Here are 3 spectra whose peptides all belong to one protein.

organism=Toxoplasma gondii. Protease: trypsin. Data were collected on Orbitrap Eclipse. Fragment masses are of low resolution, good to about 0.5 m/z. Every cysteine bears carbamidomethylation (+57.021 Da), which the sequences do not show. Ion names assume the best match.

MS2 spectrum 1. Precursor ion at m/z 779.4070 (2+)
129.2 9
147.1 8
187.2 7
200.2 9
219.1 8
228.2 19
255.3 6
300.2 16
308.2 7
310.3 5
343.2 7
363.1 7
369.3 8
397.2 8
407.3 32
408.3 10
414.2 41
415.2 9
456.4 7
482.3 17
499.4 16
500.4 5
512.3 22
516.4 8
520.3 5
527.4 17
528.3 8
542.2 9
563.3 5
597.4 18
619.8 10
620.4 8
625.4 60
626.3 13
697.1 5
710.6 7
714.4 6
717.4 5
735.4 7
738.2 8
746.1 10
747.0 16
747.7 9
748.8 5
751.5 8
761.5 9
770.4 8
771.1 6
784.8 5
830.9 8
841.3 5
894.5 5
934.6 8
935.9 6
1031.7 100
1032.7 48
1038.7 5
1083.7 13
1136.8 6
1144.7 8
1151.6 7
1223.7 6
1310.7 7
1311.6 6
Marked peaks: 129.2 is y1-H2O, 147.1 is y1, 187.2 is b2, 300.2 is b3, 310.3 is y2, 397.2 is b4-NH3, 407.3 is y3, 408.3 is y3 isotope, 414.2 is b4, 415.2 is b4 isotope, 499.4 is a5, 516.4 is y9(2+), 520.3 is y4, 527.4 is b5, 714.4 is y6, 770.4 is p-H2O(2+), 934.6 is y8, 1031.7 is y9, 1032.7 is y9 isotope, 1038.7 is b10, 1144.7 is y10, 1151.6 is b11
Peptide: ADLNLPGYGHIPYK, 0.99

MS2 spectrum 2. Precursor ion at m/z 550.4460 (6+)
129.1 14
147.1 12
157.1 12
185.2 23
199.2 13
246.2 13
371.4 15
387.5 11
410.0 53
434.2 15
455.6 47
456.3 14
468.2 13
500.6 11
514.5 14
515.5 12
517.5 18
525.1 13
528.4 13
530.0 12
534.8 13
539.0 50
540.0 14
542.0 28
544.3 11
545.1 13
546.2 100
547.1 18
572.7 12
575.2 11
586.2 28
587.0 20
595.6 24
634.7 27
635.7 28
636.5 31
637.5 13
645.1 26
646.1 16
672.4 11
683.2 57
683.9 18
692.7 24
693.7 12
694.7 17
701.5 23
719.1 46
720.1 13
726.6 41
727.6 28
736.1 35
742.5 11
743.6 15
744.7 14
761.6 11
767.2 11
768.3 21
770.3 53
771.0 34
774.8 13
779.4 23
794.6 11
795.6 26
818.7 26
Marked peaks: 129.1 is y1-H2O, 147.1 is y1, 246.2 is y2, 539.0 is b9(2+), 546.2 is y14(3+), 595.6 is b10(2+), 683.2 is y11(2+), 701.5 is b12(2+), 726.6 is y12(2+), 768.3 is b6-NH3, 818.7 is y14(2+)
Peptide: ECNRPQGPHLVLSSSPSSPPHYELRPEVK, 0.99

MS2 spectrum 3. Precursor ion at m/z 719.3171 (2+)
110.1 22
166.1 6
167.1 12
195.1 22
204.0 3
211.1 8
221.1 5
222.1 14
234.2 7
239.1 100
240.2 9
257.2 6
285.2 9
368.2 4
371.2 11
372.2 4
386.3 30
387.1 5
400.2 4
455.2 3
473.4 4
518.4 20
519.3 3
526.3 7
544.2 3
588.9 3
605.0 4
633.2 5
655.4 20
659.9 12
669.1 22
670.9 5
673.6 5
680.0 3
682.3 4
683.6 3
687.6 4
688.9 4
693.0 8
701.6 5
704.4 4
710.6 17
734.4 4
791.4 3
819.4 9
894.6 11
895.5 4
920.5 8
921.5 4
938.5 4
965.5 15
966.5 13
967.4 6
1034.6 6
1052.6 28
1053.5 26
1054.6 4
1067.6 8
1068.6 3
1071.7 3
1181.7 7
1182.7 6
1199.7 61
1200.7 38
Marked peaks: 110.1 is immonium H, 211.1 is a2, 221.1 is b2-H2O, 234.2 is y2, 239.1 is b2, 368.2 is b3-H2O, 371.2 is y3, 372.2 is y3 isotope, 386.3 is b3, 387.1 is b3 isotope, 455.2 is b4-H2O, 473.4 is b4, 518.4 is y4, 519.3 is y4 isotope, 526.3 is b5-H2O, 544.2 is b5, 633.2 is y5, 659.9 is y11-H2O(2+), 669.1 is y11(2+), 704.4 is b6, 710.6 is p-H2O(2+), 734.4 is y6, 894.6 is y7, 895.5 is y7 isotope, 920.5 is b8, 921.5 is b8 isotope, 965.5 is y8, 1034.6 is y9-H2O, 1052.6 is y9, 1067.6 is b9, 1068.6 is b9 isotope, 1181.7 is y10-H2O, 1199.7 is y10, 1200.7 is y10 isotope
Peptide: THFSACTDFHSK, 0.99

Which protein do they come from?
CHCH domain-containing protein (TGME49_285510, S8F8M0).

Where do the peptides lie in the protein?
THFSACTDFHSK (31-42), ECNRPQGPHLVLSSSPSSPPHYELRPEVK (83-111), ADLNLPGYGHIPYK (143-156).

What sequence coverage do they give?
Coverage 33% (55/166 residues).